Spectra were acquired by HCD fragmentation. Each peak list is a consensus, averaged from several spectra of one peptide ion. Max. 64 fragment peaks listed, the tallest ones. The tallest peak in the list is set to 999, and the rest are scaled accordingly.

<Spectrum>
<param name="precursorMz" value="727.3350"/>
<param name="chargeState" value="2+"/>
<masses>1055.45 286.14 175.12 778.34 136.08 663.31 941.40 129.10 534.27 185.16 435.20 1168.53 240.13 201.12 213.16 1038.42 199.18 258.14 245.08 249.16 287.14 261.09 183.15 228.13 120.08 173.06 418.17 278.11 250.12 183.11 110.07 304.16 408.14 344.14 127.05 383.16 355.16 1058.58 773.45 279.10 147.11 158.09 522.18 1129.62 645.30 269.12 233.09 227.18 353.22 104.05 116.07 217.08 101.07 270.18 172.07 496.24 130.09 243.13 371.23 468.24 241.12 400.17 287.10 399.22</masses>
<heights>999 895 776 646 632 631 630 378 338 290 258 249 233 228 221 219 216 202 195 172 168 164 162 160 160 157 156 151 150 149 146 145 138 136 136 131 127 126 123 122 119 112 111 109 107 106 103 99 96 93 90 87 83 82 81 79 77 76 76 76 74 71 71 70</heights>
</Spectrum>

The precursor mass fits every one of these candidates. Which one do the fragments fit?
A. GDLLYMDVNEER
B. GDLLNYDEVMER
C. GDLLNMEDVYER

Best fit: B

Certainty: very high
Peak assignments: {"y1 +R": 175.12, "y2 +E": 304.16, "y3 +M": 435.20, "y4 +V": 534.27, "y5 +E": 663.31, "y6 +D": 778.34, "y7 +Y": 941.40, "y8 +N": 1055.45, "y9 +L": 1168.53, "b2 +GD": 173.06, "b3 +L": 286.14, "b4 +L": 399.22, "y1-NH3": 158.09, "y2-NH3": 287.14, "y3-NH3": 418.17, "y5-H2O": 645.30, "y8-NH3": 1038.42, "b5-NH3": 496.24, "a3": 258.14, "a4": 371.23, "int LL-CO": 199.18, "int DE-CO": 217.08, "int LL": 227.18, "int LN": 228.13, "int ME-CO": 233.09, "int DE": 245.08, "int NY-CO": 250.12, "int ME": 261.09, "int NY": 278.11, "int YD": 279.10, "int DEV": 344.14, "int YDE": 408.14, "int NYDE": 522.18, "immonium M": 104.05, "immonium Y": 136.08}